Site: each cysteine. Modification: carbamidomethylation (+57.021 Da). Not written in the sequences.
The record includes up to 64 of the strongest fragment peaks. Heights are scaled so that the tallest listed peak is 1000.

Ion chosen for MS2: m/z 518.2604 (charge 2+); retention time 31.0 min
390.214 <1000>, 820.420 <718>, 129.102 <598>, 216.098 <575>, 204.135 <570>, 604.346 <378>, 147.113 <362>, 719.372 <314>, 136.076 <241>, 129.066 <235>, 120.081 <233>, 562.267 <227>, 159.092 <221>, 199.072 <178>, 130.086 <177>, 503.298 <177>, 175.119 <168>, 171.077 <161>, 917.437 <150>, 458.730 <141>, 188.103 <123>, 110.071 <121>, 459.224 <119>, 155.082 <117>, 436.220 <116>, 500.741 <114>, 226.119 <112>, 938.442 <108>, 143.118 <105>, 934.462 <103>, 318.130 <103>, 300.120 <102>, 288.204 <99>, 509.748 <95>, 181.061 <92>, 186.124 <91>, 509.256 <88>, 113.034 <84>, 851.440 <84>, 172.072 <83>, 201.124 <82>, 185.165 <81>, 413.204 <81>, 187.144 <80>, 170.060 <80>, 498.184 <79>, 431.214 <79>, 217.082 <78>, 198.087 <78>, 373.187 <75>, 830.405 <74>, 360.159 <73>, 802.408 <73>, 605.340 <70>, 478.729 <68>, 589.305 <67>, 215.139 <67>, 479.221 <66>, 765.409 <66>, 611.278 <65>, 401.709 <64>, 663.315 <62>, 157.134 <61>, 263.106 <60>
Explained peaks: 147.113 [y1], 204.135 [y2], 390.214 [y3], 503.298 [y4], 604.346 [y5], 719.372 [y6], 820.420 [y7], 934.462 [y8], 216.098 [b2], 129.102 [y1-H2O], 130.086 [y1-NH3], 186.124 [y2-H2O], 373.187 [y3-NH3], 802.408 [y7-H2O], 401.709 [y7-H2O^2], 917.437 [y8-NH3], 458.730 [y8-H2O^2], 459.224 [y8-NH3^2], 198.087 [b2-H2O], 199.072 [b2-NH3], 300.120 [b3-NH3], 188.103 [a2], 509.256 [precursor-H2O^2], 509.748 [precursor-NH3^2], 187.144 [internal-TI-CO], 215.139 [internal-TI], 217.082 [internal-TD], 318.130 [internal-TDT], 431.214 [internal-TDTI], 159.092 [Imm-W]
Best candidate: TNTDTIWGK (99%)
Modified residues: none
Molecular formula: C45H70N12O16
Monoisotopic mass: 1034.5033 Da
Intensity explained: 66%
Backbone bonds with an ion: 8 of 8
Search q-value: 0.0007
Stretches of unproven order: none

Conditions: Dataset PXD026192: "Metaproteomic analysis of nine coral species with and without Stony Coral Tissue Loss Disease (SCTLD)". Protease: trypsin. Instrument = Orbitrap Fusion Lumos.